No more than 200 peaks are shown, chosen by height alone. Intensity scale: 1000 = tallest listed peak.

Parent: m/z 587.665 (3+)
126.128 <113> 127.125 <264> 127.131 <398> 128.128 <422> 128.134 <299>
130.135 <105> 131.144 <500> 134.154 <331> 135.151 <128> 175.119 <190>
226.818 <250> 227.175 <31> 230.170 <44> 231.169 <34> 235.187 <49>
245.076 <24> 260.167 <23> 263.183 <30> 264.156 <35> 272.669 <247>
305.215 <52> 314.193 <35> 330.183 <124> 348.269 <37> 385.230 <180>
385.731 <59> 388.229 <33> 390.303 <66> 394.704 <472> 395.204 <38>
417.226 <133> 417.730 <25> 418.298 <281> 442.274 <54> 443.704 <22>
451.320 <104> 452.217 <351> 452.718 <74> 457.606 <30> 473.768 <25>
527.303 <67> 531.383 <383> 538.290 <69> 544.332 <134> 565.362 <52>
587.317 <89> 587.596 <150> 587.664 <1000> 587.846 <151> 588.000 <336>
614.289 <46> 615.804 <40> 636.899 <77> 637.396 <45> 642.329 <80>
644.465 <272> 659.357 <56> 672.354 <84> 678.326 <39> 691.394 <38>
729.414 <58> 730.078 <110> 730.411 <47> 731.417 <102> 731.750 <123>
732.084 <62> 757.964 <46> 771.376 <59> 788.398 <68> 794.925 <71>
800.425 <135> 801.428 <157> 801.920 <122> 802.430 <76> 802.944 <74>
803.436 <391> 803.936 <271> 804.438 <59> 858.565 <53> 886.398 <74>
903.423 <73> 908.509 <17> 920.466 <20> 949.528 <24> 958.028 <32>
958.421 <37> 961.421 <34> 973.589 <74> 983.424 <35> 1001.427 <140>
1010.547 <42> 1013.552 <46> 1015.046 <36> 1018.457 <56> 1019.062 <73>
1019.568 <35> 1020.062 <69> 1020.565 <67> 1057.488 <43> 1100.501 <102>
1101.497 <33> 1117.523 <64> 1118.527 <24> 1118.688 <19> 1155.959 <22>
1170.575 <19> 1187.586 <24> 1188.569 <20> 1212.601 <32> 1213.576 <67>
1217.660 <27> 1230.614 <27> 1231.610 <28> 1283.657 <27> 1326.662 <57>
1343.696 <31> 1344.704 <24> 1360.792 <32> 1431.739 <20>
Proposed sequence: [TMTpro]-ILIVDDEDNVRR
Confidence: confident
Lower-ranked matches: n/a
Chemical formula: C69[13C]7H130N20[15N]2O25; Bonds covered: 9 of 11; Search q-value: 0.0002; Observed mass: 1759.973 Da; Stretches of unproven order: N9-R11
Explained peaks:
* 175.119 = y1
* 544.332 = y4
* 272.669 = y4++
* 659.357 = y5
* 330.183 = y5++
* 788.398 = y6
* 394.704 = y6++
* 903.423 = y7
* 452.217 = y7++
* 1018.457 = y8
* 1117.523 = y9
* 1230.614 = y10
* 615.804 = y10++
* 1343.696 = y11
* 672.354 = y11++
* 418.298 = b1
* 531.383 = b2
* 644.465 = b3
* 858.565 = b5
* 973.589 = b6
* 1217.660 = b8
* 314.193 = y2-NH3
* 527.303 = y4-NH3
* 264.156 = y4-NH3++
* 642.329 = y5-NH3
* 771.376 = y6-NH3
* 886.398 = y7-NH3
* 443.704 = y7-NH3++
* 1001.427 = y8-NH3
* 1100.501 = y9-NH3
* 1212.601 = y10-H2O
* 1213.576 = y10-NH3
* 1326.662 = y11-NH3
* 390.303 = a1
* 587.664 = precursor+++
* 227.175 = int LI
* 245.076 = int DE
* 305.215 = whole tag
* 126.128 = tag reporter
* 127.125 = tag reporter
* 127.131 = tag reporter
* 128.128 = tag reporter
* 128.134 = tag reporter
* 130.135 = tag reporter
* 131.144 = tag reporter
* 134.154 = tag reporter
* 135.151 = tag reporter
* 395.204 = y6++ isotope
* 452.718 = y7++ isotope
* 588.000 = precursor+++ isotope
* 1101.497 = y9-NH3 isotope
* 1118.527 = y9 isotope
* 1231.610 = y10 isotope
* 1344.704 = y11 isotope

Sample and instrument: Digested with trypsin. What were the spectra measured on? Orbitrap Fusion Lumos.